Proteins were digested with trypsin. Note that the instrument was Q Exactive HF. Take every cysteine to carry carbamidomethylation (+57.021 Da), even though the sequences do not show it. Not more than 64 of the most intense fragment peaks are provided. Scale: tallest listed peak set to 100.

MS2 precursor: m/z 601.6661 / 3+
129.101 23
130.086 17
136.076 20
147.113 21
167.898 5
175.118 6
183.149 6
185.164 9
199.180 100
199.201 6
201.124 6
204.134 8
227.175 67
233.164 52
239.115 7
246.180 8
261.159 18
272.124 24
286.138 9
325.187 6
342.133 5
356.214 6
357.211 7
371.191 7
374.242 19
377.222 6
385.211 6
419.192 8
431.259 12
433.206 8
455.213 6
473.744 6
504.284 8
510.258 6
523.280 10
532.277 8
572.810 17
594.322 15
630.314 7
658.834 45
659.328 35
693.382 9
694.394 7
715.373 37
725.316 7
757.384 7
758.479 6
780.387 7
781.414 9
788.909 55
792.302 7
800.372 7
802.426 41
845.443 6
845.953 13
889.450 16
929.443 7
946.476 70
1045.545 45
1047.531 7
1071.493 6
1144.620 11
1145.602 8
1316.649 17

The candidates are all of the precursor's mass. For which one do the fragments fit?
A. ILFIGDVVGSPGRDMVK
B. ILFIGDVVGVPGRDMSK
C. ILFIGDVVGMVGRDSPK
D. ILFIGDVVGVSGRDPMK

Answer: A

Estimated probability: 99%
Fragment matches:
147.113  y1
246.180  y2
377.222  y3
802.426  y7
889.450  y8
946.476  y9
473.744  y9++
1045.545  y10
523.280  y10++
1144.620  y11
572.810  y11++
630.314  y12++
1316.649  y13
658.834  y13++
715.373  y14++
788.909  y15++
845.443  y16++
227.175  b2
374.242  b3
129.101  y1-H2O
130.086  y1-NH3
929.443  y9-NH3
780.387  y15-NH3++
199.180  a2
233.164  internal LF-CO
261.159  internal LF
272.124  internal GDV
286.138  internal IGD
371.191  internal GDVV
433.206  internal FIGD